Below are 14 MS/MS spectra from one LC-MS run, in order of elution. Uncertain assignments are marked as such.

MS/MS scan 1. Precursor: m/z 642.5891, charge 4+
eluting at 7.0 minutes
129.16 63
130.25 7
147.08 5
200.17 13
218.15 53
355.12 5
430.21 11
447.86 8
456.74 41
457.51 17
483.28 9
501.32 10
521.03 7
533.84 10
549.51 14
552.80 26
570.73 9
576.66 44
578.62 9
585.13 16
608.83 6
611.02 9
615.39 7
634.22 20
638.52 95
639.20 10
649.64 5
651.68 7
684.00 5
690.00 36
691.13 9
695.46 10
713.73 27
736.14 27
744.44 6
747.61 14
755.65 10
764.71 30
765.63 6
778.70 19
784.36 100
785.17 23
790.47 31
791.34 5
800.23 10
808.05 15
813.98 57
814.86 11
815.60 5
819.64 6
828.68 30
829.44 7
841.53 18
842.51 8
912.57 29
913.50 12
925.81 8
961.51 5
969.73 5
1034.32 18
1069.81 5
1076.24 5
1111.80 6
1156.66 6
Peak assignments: -
Ranked matches: no reliable match
Precursor neutral mass: 2566.327 Da

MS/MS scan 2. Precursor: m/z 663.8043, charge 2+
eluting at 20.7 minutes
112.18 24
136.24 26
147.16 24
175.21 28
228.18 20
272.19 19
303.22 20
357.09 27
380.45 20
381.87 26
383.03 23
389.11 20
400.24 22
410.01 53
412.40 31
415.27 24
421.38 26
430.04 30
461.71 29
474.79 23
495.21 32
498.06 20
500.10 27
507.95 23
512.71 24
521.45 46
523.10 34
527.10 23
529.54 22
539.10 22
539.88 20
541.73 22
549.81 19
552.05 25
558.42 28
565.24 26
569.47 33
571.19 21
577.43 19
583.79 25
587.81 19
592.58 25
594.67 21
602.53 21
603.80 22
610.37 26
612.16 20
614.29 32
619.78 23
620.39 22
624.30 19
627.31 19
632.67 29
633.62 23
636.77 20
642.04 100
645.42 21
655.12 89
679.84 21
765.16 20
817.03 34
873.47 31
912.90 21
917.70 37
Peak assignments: -
Ranked matches: unassigned
Precursor neutral mass: 1325.594 Da

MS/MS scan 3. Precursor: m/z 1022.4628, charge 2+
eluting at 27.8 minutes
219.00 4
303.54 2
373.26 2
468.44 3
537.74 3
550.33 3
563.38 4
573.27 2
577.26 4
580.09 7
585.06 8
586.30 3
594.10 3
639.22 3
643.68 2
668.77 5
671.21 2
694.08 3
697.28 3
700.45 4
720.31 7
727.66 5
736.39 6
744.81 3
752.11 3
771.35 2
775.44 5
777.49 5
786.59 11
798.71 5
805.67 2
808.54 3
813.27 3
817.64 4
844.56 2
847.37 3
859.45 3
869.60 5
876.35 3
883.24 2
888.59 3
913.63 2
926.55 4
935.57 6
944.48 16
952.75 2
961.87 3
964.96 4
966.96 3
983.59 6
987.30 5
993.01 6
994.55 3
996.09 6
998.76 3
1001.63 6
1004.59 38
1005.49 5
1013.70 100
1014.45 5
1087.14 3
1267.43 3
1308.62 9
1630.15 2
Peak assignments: -
Ranked matches: no confident match
Precursor neutral mass: 2042.911 Da

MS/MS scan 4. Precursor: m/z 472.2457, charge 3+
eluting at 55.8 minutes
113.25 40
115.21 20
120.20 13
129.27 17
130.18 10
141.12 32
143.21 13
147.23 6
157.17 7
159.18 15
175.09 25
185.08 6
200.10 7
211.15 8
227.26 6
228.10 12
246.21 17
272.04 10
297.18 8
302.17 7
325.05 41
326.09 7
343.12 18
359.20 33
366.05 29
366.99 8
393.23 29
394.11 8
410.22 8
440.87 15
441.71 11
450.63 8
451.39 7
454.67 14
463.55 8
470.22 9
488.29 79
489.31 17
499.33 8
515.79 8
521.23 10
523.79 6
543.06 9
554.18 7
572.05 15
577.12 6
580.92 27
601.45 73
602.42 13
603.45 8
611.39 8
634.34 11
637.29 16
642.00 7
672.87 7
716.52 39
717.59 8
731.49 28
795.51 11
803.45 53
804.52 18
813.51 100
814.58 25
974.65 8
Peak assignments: -
Ranked matches: unknown
Precursor neutral mass: 1413.715 Da

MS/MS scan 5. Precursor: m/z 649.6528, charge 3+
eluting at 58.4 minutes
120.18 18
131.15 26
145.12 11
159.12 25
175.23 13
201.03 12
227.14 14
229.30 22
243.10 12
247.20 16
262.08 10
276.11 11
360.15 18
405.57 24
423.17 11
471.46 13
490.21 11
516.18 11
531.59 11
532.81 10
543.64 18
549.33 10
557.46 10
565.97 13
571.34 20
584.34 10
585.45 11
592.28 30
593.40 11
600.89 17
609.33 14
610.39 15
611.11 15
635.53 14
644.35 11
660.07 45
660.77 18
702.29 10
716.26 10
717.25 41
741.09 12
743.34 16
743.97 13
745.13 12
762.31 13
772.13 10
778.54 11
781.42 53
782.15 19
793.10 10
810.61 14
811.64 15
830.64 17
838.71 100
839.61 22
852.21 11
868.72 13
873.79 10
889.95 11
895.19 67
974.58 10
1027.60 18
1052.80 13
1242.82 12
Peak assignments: y1 +R 175.23 | y2 +S 262.08 | y6 592.28 | y8 +GI 762.31 | y12 2+ 610.39 | y13 2+ +V 660.07 | y14 2+ +L 716.26 | y16 2+ +DE 838.71 | y17 2+ +I 895.19 | b2 +SA 159.12 | b5 +IDE 516.18 | b11-H2O 2+ 584.34 | a2 131.15
Ranked matches:
1) SAIDELVERGDGIGSGESR [99%]
Theoretical neutral mass: 1945.9341 Da
Intensity explained: 33%
Cleavages seen: 9 of 18
Protein match: phosphoenolpyruvate--protein phosphotransferase (ptsP, A0A2N9AWY4)
Precursor neutral mass: 1945.937 Da

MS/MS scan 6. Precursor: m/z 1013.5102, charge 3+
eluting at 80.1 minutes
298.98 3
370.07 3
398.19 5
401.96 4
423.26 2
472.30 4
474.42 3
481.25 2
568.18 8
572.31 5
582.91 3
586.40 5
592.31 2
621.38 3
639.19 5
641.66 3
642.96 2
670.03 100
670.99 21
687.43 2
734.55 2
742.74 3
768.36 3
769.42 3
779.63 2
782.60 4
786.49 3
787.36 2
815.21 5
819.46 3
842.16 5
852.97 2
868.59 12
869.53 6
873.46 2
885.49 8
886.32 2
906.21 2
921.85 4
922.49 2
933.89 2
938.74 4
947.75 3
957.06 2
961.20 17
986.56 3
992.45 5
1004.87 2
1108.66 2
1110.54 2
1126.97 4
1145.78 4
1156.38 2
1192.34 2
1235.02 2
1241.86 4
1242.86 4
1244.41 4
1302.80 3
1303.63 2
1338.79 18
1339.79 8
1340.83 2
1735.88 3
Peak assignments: -
Ranked matches: none found
Precursor neutral mass: 3037.509 Da

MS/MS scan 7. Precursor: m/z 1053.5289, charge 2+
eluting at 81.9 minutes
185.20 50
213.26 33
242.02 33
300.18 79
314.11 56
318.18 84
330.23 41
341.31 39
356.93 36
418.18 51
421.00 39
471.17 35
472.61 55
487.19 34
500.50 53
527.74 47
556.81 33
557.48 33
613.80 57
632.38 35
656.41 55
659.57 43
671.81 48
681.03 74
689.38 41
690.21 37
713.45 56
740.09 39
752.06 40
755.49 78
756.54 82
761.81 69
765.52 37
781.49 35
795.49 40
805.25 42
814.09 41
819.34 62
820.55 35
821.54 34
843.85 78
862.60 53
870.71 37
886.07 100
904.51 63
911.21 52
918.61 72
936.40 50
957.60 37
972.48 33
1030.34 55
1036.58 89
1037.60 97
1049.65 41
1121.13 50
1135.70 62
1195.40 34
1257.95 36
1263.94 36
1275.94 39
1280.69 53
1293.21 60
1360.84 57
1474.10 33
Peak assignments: -
Ranked matches: no confident match
Precursor neutral mass: 2105.043 Da

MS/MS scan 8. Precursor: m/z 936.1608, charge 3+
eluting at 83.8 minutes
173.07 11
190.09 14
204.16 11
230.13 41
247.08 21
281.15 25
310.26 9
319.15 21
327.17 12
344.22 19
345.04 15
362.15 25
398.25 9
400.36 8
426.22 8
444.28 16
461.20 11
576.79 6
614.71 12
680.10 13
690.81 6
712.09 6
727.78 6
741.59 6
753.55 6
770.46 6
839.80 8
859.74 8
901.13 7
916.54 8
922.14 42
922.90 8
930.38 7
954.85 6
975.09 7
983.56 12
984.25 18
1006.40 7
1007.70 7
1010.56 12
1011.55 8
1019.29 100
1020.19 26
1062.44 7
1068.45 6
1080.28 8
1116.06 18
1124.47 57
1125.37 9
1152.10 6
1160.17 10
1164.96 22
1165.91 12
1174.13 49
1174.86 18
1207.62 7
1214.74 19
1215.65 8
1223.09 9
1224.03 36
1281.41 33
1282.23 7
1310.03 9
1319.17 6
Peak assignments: -
Ranked matches: none found
Precursor neutral mass: 2805.461 Da

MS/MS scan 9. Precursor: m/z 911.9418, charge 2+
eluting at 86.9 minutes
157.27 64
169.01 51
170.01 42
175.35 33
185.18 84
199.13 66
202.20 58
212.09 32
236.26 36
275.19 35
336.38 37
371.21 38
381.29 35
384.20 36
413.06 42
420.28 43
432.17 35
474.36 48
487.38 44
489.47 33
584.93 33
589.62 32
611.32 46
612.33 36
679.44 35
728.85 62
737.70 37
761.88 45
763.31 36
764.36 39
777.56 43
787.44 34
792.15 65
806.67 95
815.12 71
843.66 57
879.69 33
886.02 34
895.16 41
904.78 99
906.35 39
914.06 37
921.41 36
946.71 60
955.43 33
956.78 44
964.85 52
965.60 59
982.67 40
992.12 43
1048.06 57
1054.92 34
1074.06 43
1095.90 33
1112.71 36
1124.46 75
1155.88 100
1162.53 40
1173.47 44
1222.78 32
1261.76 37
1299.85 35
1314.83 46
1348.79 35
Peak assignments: -
Ranked matches: no confident match
Precursor neutral mass: 1821.869 Da

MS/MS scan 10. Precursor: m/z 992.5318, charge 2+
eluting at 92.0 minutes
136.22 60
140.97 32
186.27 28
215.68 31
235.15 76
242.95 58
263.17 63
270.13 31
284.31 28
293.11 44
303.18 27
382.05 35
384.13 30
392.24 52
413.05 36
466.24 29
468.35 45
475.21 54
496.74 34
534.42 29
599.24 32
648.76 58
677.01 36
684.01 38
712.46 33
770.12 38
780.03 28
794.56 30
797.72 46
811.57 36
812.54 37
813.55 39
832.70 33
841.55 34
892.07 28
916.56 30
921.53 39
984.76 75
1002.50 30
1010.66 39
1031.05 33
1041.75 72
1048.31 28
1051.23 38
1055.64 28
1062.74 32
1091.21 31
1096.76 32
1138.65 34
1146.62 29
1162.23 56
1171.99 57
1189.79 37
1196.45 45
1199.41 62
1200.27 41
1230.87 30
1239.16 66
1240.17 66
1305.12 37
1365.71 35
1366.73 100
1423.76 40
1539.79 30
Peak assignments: -
Ranked matches: unknown
Precursor neutral mass: 1983.049 Da

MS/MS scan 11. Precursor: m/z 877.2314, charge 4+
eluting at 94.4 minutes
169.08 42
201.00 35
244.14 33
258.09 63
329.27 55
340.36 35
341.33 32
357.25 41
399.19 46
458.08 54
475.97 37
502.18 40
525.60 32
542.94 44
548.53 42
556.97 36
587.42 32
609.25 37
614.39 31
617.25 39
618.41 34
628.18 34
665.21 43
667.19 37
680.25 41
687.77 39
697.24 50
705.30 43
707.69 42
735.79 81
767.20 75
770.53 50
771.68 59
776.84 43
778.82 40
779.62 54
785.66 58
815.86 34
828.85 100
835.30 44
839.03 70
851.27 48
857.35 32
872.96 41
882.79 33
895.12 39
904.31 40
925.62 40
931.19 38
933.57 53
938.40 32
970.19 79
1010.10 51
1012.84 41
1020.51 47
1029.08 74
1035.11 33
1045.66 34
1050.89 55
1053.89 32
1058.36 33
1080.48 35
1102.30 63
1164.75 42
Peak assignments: -
Ranked matches: no confident match
Precursor neutral mass: 3504.896 Da

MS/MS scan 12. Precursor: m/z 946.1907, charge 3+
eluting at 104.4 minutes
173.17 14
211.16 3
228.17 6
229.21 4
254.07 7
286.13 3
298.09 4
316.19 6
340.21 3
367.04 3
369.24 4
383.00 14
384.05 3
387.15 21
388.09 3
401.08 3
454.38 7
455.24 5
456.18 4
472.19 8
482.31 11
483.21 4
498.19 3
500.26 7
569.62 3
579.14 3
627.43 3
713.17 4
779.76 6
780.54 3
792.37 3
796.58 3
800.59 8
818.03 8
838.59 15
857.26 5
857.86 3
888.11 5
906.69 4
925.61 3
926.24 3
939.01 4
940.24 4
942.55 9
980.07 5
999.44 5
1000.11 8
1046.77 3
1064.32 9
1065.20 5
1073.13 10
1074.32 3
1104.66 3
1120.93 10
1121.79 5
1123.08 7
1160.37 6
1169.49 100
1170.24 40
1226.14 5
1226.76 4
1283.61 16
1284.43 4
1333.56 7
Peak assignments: y16 2+ 800.59 | y17 2+ +L 857.26 | y18 2+ +V 906.69 | y21 2+ +EDA 1064.32 | y22 2+ +L 1120.93 | y23 2+ +P 1169.49 | b2 +AT 173.17 | b4 +VD 387.15 | b5 +L 500.26 | b4-H2O 369.24 | b5-H2O 482.31 | a5 472.19 | y12-H2O or y25 2+ 1283.61 | b4 iso1 388.09 | b5-H2O iso1 483.21
Ranked matches:
1) ATVDLPLEDAVLGGALRVPTLTGAVEMK [90%]
Theoretical neutral mass: 2835.5416 Da
Intensity explained: 44%
Cleavages seen: 8 of 27
Protein match: DnaJ domain-containing protein (KEC54_24030, A0A2N9AKA5)
Precursor neutral mass: 2835.550 Da

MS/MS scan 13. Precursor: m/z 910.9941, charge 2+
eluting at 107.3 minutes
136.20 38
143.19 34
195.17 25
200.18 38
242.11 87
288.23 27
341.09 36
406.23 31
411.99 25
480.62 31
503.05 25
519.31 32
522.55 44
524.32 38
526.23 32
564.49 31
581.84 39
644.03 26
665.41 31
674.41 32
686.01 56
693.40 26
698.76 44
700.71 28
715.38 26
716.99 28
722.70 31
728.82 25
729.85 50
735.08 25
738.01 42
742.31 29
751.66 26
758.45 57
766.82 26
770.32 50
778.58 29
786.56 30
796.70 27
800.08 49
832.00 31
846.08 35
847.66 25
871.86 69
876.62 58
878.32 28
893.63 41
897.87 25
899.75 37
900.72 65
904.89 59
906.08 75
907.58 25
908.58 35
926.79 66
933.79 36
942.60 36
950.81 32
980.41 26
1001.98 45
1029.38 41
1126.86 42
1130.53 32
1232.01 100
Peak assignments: -
Ranked matches: no peptide assigned
Precursor neutral mass: 1819.974 Da

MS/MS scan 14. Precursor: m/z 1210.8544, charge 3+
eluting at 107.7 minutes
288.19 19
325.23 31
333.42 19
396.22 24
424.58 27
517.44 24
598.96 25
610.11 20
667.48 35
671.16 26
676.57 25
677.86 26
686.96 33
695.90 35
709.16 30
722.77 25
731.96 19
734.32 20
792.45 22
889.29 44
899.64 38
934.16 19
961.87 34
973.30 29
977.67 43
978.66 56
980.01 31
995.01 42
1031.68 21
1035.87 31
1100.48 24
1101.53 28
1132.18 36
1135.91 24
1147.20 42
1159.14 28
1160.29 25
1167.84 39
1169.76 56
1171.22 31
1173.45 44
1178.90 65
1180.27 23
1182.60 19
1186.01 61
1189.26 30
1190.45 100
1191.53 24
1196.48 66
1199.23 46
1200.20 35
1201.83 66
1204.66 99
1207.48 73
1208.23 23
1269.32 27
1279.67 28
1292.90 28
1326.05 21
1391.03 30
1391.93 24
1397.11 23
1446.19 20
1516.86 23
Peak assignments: -
Ranked matches: no reliable match
Precursor neutral mass: 3629.541 Da

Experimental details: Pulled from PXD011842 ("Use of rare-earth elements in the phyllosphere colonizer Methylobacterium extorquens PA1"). The sample analysed here came from Methylorubrum extorquens PA1. The sample: strain: PA1; material: bacterial cells. Proteins were cut into peptides with trypsin. The peptide ions were fragmented by HCD; the mass spectrometer was Orbitrap Fusion. Low-resolution MS/MS; allow 0.5 m/z on fragment masses.